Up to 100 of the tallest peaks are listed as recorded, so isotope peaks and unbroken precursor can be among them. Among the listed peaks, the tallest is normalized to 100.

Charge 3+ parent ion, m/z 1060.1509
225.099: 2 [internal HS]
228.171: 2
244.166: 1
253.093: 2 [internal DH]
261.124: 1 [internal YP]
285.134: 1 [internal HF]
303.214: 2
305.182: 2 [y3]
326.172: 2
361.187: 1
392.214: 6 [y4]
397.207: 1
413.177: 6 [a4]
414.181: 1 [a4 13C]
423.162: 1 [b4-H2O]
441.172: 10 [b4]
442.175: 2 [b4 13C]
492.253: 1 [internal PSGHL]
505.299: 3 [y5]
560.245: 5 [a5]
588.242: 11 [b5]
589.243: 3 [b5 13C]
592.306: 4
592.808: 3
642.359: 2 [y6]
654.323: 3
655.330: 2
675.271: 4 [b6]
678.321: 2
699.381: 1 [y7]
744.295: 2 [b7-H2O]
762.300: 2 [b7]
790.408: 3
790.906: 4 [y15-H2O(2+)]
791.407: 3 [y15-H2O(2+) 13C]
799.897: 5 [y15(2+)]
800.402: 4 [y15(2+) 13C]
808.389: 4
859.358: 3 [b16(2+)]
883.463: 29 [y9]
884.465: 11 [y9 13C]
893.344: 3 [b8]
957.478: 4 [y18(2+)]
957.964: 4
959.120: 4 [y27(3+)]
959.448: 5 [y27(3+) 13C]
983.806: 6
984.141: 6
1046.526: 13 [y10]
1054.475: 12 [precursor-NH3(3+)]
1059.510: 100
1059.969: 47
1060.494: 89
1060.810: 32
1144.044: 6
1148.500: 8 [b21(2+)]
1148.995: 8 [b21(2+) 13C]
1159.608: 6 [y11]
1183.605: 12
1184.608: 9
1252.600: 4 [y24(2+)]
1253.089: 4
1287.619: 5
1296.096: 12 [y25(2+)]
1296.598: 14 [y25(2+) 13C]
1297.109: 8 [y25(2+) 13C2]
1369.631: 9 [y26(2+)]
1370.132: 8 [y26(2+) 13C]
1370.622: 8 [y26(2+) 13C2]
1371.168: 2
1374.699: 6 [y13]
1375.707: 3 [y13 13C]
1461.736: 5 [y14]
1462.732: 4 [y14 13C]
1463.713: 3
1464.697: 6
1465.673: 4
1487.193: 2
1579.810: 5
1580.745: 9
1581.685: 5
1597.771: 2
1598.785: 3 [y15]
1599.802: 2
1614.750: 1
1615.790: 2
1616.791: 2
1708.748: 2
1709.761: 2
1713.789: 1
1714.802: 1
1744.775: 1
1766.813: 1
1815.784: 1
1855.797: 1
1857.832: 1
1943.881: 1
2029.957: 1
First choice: TSDHFSSMGSIDSLDHSSQLYPSGHLSSAK
Estimated probability: 99%
Mods: none
Molecular formula: C134H204N38O50S
Mass error: -0.0 ppm
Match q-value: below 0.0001
Organism: Mus musculus
Neutral mass: 3177.431 Da
Residues whose order the peaks leave open: T1-D3, G9-D12, S13-D15, S18-Q19, P22-S23, S28-K30

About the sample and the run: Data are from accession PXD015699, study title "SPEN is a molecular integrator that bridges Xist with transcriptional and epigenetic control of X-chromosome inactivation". The origin of the sample is Mus musculus. Sample details: material: nuclear extract; extract: GFP-trap immunoprecipitate. Protease: trypsin. The peptide ions were fragmented by HCD; the mass spectrometer was Q Exactive HF-X.